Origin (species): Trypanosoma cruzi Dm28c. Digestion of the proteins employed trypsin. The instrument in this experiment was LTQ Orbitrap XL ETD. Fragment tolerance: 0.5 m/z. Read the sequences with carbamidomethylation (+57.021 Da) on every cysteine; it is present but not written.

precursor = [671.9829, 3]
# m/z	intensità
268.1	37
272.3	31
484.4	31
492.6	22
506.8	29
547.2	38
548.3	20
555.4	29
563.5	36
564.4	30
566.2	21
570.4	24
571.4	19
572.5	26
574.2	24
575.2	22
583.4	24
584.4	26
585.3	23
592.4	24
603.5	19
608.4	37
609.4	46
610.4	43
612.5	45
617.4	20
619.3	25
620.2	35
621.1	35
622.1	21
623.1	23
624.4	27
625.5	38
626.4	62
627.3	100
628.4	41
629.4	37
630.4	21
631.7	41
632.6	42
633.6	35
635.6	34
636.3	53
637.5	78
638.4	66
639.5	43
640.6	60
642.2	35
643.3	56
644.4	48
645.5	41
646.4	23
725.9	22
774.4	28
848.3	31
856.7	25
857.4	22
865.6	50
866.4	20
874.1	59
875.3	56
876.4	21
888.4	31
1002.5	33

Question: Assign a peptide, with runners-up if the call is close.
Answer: (pyro)-QRPPGNQNHNNNLNNSGR, confident, 99%

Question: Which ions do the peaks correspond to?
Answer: 268.1 -> b2 | 506.8 -> b9^2 | 547.2 -> y5 | 566.2 -> b15^3 | 570.4 -> y10^2 | 621.1 -> b11^2 | 627.3 -> y11^2 | 774.4 -> y7 | 848.3 -> b15^2 | 857.4 -> b8-H2O | 874.1 -> y16^2 | 888.4 -> y8 | 1002.5 -> y9

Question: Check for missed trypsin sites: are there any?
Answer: No missed sites.

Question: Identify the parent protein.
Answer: Splicing factor TSR1 (TCDM_01758, V5B896), residues 115 to 132.

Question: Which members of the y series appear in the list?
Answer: y5, y7, y8, y9, y10, y11 and y16.